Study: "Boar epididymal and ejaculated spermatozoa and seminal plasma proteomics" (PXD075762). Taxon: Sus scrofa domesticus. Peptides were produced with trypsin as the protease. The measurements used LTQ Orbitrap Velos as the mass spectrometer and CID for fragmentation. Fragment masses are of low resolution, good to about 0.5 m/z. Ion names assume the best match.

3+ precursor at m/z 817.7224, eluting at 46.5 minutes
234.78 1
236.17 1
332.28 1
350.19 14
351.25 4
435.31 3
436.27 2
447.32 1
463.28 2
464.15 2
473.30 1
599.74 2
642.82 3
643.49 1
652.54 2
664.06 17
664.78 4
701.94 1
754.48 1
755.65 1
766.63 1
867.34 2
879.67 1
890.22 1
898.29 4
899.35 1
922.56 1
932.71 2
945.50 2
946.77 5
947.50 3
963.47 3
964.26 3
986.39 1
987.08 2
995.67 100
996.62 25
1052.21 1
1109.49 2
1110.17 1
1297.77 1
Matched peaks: b3 = 350.19, b3 isotope = 351.25, a4 = 435.31, b4 = 463.28, y17^3 = 664.06, y15^2 = 898.29, y16^2 = 946.77
First choice: SFDIPPPPM[+15.9949]DEKHPYYSSISK (speculative, 30%)
Measured neutral mass: 2450.145 Da